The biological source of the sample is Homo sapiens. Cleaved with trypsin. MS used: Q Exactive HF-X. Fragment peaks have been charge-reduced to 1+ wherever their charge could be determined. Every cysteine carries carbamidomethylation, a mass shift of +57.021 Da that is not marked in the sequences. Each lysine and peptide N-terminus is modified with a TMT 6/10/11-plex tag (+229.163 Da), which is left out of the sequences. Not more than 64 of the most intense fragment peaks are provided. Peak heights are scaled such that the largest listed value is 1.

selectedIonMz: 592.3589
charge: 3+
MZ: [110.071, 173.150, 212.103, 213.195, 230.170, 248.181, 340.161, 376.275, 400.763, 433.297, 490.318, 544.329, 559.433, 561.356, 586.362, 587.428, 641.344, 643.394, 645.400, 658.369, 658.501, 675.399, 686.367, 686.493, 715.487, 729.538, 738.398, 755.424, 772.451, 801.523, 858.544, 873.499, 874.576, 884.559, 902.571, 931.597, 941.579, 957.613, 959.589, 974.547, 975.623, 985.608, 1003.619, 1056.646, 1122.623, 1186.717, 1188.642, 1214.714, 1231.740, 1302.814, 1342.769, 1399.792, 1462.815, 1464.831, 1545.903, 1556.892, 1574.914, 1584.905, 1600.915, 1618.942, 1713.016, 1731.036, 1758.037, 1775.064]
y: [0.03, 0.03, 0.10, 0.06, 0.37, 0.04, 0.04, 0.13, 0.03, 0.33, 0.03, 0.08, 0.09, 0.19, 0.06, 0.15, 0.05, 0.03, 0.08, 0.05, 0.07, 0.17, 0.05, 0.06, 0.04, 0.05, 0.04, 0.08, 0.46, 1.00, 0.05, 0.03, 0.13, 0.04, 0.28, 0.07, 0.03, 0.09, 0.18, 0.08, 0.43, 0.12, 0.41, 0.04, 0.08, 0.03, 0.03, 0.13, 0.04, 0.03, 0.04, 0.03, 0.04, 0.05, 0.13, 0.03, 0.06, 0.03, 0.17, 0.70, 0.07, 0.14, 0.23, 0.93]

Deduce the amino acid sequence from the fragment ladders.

Neutral precursor mass: 1774.055 Da, from m/z 592.3589 at charge 3+.

The y series is read from the C-terminus and starts from water plus a proton (19.018):
y1 376.275: +357.257 = K(+229.16)
y2 433.297: +57.022 = G
y3 561.356: +128.059 = Q
y4 675.399: +114.043 = N
y5 772.451: +97.052 = P
y6 873.499: +101.048 = T
y7 974.547: +101.048 = T
y9 1188.642: +214.095 = possibly D + V
Beyond the last y ion, up to the whole peptide (MH+): 586.42 = K(+229.16) with the terminal +229.16

b series, read from the N-terminus, beginning at a proton (1.007):
b1 587.428: +586.421 = K(+229.16) with the terminal +229.16
b2 686.493: +99.065 = V
b3 801.523: +115.030 = D
b4 902.571: +101.048 = T
b5 1003.619: +101.048 = T
b7 1214.714: +211.095 = possibly N + P
b8 1342.769: +128.055 = Q
b9 1399.792: +57.023 = G
From the final b ion to the whole peptide (MH+ minus water): 357.26 = K(+229.16)

Peptide match KVDTTPNQGK; calc. mass 1774.056 Da.

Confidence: 99%
Annotation: 376.275 (y1), 433.297 (y2), 561.356 (y3), 675.399 (y4), 772.451 (y5), 873.499 (y6), 974.547 (y7), 1188.642 (y9), 587.428 (b1), 686.493 (b2), 801.523 (b3), 902.571 (b4), 1003.619 (b5), 1214.714 (b7), 1342.769 (b8), 1399.792 (b9), 544.329 (y3-NH3), 658.369 (y4-NH3), 755.424 (y5-NH3), 884.559 (b4-H2O), 985.608 (b5-H2O), 559.433 (a1), 658.501 (a2), 874.576 (a4), 975.623 (a5), 1186.717 (a7), 1775.064 (p), 212.103 (int. PN), 340.161 (int. PNQ), 230.170 (cleaved tag)